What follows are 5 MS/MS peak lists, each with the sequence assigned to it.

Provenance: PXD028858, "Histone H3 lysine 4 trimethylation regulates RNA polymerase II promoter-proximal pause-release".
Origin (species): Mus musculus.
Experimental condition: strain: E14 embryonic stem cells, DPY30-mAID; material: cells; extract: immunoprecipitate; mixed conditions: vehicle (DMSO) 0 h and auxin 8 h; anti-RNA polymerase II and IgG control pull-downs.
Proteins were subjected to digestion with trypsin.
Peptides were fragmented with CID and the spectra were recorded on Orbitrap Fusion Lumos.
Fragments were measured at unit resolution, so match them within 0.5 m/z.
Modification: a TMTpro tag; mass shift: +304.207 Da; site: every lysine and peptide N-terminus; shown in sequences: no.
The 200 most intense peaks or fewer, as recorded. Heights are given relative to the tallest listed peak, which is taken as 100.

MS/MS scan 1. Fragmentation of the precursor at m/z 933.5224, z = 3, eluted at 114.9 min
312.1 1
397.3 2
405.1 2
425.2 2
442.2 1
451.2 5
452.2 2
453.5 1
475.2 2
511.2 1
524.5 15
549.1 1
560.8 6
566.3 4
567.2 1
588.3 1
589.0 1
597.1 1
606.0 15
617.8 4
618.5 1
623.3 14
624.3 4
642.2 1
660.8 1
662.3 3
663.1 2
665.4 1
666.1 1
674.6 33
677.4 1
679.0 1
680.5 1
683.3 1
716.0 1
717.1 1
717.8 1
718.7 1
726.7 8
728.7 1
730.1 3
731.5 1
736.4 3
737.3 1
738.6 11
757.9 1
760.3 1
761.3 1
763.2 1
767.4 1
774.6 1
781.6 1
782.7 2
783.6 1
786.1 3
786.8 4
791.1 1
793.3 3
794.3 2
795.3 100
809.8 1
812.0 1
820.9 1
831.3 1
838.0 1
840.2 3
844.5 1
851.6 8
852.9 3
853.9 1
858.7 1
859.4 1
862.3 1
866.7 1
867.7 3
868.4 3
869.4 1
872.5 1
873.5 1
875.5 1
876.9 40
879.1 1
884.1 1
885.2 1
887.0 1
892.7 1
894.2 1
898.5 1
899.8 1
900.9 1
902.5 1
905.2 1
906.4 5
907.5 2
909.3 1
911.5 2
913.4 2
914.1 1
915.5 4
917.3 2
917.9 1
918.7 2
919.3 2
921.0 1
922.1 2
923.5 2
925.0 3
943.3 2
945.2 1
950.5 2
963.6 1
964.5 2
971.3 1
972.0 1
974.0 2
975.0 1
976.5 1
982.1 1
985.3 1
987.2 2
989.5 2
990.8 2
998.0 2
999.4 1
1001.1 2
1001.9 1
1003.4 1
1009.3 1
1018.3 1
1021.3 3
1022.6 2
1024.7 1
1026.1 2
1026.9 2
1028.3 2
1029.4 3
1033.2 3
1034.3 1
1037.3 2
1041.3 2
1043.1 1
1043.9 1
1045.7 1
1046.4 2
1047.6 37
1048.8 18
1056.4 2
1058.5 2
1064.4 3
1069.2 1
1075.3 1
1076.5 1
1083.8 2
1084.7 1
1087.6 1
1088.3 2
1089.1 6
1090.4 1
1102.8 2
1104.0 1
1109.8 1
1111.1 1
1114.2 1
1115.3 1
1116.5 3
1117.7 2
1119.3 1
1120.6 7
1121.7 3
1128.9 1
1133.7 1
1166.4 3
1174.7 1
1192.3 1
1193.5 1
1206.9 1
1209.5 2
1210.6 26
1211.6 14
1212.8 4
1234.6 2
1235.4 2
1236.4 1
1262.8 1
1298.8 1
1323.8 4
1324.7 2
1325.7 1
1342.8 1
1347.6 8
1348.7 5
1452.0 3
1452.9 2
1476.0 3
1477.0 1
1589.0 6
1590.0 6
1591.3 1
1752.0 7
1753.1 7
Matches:
1) M[Oxidation]DLILDVNIQIYPVDLGDK | 99%
Fragment matches: y1 451.2 | y7 2+ 524.5 | y2 566.3 | y8 2+ 606.0 | y3 623.3 | y3 isotope 624.3 | b9 2+ 674.6 | y4 736.4 | y4 isotope 737.3 | b10 2+ 738.6 | b4 793.3 | b11 2+ 795.3 | y5 851.6 | b12 2+ 876.9 | b5 906.4 | b5 isotope 907.5 | b13 2+ 925.0 | y7-H2O 1029.4 | y7 1047.6 | y7 isotope 1048.8 | b7 1120.6 | b7 isotope 1121.7 | y8 1210.6 | y8 isotope 1211.6 | b8 1234.6 | y9 1323.8 | y9 isotope 1324.7 | b9 1347.6 | b9 isotope 1348.7 | b12 1752.0 | b12 isotope 1753.1

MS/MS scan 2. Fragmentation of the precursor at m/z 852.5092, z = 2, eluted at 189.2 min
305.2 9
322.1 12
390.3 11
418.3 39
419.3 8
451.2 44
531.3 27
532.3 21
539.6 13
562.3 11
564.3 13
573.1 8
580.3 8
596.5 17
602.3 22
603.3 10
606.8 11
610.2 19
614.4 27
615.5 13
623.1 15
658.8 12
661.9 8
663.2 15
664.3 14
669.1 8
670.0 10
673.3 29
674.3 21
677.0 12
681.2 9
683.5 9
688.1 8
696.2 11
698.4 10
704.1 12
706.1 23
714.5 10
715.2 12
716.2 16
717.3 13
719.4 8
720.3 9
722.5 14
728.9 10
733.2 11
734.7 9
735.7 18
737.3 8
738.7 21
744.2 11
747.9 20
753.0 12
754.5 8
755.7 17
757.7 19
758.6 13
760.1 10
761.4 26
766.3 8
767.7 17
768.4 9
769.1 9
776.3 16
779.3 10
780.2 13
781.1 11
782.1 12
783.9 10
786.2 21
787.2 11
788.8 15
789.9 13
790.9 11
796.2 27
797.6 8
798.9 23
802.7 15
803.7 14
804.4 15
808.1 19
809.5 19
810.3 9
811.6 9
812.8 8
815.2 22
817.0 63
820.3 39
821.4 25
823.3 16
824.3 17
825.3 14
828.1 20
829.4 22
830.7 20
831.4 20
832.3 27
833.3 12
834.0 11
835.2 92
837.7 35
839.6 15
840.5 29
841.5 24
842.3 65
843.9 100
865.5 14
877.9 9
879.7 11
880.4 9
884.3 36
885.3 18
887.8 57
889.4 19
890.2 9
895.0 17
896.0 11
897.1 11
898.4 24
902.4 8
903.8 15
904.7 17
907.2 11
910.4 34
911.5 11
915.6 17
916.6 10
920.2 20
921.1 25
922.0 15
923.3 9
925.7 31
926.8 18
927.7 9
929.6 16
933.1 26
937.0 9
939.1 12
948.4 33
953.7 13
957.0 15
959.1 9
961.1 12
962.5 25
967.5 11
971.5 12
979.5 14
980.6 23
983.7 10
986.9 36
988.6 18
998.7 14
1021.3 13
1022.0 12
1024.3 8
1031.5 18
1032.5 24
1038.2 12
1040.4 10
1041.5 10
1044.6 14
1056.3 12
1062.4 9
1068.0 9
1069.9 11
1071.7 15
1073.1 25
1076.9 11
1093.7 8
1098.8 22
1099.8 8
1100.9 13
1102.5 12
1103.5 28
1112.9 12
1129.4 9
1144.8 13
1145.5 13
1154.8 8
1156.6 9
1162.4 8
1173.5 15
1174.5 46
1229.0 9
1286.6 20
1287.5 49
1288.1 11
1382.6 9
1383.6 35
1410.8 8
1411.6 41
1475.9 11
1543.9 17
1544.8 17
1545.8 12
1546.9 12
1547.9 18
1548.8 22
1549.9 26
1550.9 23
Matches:
1) LLAAFPNLANLSR | 90%
Fragment matches: a1 390.3 | b1 418.3 | b1 isotope 419.3 | b2 531.3 | b3 602.3 | b3 isotope 603.3 | y6 or b4 673.3 | b5 820.3 | b5 isotope 821.4 | p-H2O 2+ 843.9 | y8 884.3 | y8 isotope 885.3 | y9 1031.5 | y10 1102.5 | y11 1173.5 | y12 1286.6

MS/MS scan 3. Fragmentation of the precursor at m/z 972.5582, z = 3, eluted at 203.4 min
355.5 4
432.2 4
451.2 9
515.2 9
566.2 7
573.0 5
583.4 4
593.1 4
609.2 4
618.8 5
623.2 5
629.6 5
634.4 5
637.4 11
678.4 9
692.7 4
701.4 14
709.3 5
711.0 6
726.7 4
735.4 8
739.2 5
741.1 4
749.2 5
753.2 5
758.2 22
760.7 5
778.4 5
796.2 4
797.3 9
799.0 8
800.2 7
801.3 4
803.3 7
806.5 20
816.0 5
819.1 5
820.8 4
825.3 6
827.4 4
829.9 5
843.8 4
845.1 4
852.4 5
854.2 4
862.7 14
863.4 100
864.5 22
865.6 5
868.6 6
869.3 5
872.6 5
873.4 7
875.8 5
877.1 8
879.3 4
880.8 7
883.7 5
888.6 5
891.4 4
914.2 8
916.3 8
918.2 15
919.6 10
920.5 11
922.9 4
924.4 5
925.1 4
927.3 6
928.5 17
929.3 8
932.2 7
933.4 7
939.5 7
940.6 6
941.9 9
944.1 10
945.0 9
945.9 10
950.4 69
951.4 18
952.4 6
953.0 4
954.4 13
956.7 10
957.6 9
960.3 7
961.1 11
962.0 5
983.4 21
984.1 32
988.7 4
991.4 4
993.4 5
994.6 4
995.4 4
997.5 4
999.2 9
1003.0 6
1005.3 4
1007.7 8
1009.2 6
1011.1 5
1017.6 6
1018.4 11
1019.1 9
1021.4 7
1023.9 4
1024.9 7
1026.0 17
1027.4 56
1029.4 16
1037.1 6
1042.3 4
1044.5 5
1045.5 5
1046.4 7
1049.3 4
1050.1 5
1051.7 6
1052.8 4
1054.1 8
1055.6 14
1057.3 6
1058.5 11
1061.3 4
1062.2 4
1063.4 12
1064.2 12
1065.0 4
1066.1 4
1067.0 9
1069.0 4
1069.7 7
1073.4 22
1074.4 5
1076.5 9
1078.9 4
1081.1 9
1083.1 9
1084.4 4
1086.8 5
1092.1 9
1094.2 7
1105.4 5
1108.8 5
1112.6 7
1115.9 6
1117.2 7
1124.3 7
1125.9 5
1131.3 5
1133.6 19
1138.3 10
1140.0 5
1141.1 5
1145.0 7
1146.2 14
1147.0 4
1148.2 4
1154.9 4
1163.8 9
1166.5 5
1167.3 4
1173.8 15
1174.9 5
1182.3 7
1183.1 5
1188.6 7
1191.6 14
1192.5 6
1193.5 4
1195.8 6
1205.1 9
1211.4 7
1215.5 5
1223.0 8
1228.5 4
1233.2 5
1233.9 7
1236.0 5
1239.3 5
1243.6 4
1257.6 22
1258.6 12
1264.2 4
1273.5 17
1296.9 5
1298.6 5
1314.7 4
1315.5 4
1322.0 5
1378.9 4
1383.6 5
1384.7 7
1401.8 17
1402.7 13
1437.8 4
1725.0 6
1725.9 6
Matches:
1) AELGQLIDLGSPLIQLSPEADK | 99%
Fragment matches: y1 451.2 | y3 637.4 | b11 2+ 701.4 | y11 2+ 758.2 | b5 803.3 | b13 2+ 806.5 | y5 863.4 | y5 isotope 864.5 | y15 2+ 944.1 | y6 950.4 | y6 isotope 951.4 | b16 2+ 983.4 | b17 2+ 1027.4 | b7 1029.4 | y7 1063.4 | y8 1191.6 | y8 isotope 1192.5 | b9 1257.6 | b9 isotope 1258.6 | b10 1314.7 | b10 isotope 1315.5 | b11 1401.8 | b11 isotope 1402.7 | b14 1725.0 | b14 isotope 1725.9

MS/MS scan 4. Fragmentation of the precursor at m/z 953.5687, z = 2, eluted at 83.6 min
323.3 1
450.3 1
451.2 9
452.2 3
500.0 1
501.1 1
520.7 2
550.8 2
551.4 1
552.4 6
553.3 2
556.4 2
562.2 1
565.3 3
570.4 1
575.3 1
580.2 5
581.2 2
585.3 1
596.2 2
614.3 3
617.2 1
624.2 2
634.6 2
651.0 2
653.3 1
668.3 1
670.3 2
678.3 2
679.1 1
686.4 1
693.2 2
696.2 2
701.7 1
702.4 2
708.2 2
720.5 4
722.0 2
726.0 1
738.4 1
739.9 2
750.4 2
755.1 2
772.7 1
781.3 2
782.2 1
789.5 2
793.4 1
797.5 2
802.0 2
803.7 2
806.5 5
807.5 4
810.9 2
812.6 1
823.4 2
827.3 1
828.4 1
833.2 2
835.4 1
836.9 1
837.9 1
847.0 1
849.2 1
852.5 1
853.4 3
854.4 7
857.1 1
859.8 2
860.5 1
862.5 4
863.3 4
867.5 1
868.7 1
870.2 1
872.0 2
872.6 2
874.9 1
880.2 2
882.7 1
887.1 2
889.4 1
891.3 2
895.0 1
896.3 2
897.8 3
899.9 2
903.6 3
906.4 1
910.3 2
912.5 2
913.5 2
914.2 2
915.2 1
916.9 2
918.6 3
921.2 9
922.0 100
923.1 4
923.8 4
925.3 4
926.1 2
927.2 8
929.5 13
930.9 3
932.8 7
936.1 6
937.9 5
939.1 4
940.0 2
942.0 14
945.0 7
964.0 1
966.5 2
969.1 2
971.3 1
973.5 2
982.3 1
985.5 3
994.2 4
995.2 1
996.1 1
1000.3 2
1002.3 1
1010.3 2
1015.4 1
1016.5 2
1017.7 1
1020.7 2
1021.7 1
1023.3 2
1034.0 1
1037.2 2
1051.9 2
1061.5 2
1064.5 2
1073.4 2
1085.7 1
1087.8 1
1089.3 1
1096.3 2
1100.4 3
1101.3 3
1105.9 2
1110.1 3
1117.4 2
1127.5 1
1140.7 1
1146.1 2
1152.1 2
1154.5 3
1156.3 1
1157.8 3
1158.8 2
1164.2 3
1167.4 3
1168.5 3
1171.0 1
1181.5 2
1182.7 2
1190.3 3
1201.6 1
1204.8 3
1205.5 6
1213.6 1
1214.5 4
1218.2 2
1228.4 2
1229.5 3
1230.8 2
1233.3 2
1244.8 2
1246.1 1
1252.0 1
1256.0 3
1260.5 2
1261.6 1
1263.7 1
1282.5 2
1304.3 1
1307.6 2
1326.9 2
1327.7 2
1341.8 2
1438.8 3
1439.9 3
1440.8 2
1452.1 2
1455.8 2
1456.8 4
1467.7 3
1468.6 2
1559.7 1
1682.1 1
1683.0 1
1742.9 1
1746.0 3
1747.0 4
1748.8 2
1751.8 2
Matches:
1) M[Oxidation]LLAHVDLIEK | 90%
Fragment matches: y1 451.2 | b2 565.3 | y2 580.2 | y2 isotope 581.2 | y3 693.2 | y4 806.5 | y5 921.2 | b6 985.5 | b7 1100.4

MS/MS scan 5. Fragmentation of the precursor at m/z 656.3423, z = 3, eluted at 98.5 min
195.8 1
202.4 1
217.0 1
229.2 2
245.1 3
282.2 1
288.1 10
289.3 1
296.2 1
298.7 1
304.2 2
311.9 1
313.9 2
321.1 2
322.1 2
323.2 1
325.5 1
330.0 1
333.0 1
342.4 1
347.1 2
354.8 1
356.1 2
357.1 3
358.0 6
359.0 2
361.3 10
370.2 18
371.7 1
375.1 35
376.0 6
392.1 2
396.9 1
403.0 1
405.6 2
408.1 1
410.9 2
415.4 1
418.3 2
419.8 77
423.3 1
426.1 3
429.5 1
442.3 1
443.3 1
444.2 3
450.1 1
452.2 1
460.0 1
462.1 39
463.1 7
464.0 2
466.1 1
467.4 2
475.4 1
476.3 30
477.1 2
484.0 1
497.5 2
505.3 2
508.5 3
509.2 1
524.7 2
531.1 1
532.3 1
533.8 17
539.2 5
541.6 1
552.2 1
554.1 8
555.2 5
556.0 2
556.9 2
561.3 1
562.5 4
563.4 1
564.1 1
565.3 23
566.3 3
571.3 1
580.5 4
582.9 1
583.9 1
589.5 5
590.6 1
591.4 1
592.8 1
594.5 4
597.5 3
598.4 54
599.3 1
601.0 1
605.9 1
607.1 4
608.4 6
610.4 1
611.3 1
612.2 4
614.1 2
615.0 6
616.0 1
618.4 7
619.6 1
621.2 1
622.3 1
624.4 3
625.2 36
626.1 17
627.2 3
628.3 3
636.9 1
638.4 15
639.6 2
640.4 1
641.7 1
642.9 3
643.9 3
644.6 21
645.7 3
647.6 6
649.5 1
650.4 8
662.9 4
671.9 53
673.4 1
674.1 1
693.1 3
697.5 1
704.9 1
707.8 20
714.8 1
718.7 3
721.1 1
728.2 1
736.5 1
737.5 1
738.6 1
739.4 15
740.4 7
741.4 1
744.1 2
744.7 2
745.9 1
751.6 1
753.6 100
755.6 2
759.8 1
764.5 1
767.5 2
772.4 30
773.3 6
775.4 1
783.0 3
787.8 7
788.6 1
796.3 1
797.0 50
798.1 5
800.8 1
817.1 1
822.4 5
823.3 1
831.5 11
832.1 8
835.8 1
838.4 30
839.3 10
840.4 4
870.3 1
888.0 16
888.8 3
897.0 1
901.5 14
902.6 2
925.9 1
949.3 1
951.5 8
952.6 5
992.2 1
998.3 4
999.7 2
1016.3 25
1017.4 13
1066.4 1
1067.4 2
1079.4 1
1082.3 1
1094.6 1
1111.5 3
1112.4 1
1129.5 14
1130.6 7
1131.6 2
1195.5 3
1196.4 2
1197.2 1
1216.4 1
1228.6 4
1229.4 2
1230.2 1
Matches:
1) SM[Oxidation]SLVLDEFYSSLR | 99%
Fragment matches: y2 288.1 | y3-H2O 357.1 | b4 2+ 370.2 | y3 375.1 | y3 isotope 376.0 | b1 392.1 | b5 2+ 419.8 | y4-H2O 444.2 | y4 462.1 | y4 isotope 463.1 | b6 2+ 476.3 | b7 2+ 533.8 | b2 539.2 | y9 2+ 565.3 | b8 2+ 598.4 | y5 625.2 | b9 2+ 671.9 | b4 739.4 | b4 isotope 740.4 | b10 2+ 753.6 | y6 772.4 | y6 isotope 773.3 | b11 2+ 797.0 | b12-H2O 2+ 831.5 | b5 838.4 | b5 isotope 839.3 | b13-H2O 2+ 888.0 | b6 951.5 | b6 isotope 952.6 | y8 1016.3 | y8 isotope 1017.4 | y9 1129.5 | y9 isotope 1130.6 | b8 1195.5 | b8 isotope 1196.4 | y10 1228.6 | y10 isotope 1229.4